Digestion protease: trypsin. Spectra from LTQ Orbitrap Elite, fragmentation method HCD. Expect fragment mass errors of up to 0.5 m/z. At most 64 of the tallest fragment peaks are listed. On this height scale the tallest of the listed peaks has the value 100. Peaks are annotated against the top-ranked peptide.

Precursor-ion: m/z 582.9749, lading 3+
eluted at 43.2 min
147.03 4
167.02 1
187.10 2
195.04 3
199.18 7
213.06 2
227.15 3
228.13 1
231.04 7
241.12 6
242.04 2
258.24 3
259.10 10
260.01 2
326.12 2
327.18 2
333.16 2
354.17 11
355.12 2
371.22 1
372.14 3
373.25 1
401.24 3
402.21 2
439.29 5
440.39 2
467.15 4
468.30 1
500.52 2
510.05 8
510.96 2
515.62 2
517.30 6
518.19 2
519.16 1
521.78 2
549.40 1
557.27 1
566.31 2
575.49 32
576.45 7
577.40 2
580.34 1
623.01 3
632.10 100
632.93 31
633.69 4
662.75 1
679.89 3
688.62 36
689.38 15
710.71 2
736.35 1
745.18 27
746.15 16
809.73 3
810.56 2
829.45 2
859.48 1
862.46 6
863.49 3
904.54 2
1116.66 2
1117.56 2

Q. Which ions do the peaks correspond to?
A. 147.03 [y1 +K], 517.30 [y5], 862.46 [y8 +PFT], 510.05 [y9²⁺ +R], 575.49 [y10²⁺ +M], 632.10 [y11²⁺ +L], 688.62 [y12²⁺ +I], 745.18 [y13²⁺ +L], 809.73 [y14²⁺ +E], 372.14 [b3 +EEL], 258.24 [y2-H2O], 623.01 [y11-H2O²⁺], 241.12 [b2-H2O], 354.17 [b3-H2O], 231.04 [a2], 355.12 [b3-H2O iso1], 518.19 [y5 iso1], 863.49 [y8 iso1]

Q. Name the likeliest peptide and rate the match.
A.
* EELILMRPFTPSGEK 99%

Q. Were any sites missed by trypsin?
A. No site was missed.

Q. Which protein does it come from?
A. Uncharacterized protein (Ccel_0698, B8I7S0, Ruminiclostridium cellulolyticum), residues 742 to 756.

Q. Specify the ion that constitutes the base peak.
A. mz=632.10; ion=y11²⁺; description=the last 11 residues (LMRPFTPSGEK), charge 2+